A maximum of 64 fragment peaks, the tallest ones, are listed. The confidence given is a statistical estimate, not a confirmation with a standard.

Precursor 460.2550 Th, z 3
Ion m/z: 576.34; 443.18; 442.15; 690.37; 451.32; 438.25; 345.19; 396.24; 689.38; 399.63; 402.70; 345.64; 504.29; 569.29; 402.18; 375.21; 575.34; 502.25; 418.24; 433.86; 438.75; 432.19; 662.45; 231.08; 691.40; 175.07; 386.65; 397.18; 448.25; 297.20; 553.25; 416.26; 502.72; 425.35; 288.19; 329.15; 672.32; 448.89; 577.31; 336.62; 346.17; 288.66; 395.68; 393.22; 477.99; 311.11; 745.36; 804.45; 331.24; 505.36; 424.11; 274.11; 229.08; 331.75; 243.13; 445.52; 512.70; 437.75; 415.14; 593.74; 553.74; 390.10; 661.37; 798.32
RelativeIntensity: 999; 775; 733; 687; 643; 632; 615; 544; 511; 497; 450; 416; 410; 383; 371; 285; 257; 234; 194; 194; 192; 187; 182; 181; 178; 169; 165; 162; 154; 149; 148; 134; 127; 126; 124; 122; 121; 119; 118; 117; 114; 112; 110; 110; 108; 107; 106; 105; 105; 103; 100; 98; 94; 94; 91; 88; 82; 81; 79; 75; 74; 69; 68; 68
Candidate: (tmtpro)-EAAIDAETVR, confident, 99%
Molecular formula: C52[13C]7H100N14[15N]2O21
Mass error: +0.5 ppm
Share of listed intensity explained: 35%
Bond coverage: 8 of 9
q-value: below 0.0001
Protein's organism: Streptomyces formicae
Neutral mass: 1377.743 Da
Residues whose order the peaks leave open: E1-A2
Assigned peaks: {"y_1": 175.07, "y_2": 274.11, "y_5^2": 288.19, "y_6^2": 345.64, "y_3": 375.21, "y_7^2": 402.18, "y_8^2": 437.75, "b_7^2": 502.72, "y_4": 504.29, "b_8^2": 553.25, "y_5": 575.34, "b_3": 576.34, "b_3 M+1": 577.31, "b_9-H2O^2": 593.74, "a_4": 661.37, "b_4": 689.38, "y_6": 690.37, "y_6 M+1": 691.40, "b_5": 804.45}

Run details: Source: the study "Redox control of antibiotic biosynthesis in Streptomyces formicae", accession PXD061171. The biological source of the sample is Streptomyces formicae. The sample: material: whole-cell biomass; medium: SFM agar; time: 5 days growth. Digestion enzyme: trypsin. Measured on Orbitrap Eclipse (CID). Fragments were measured at unit resolution, so match them within 0.5 m/z.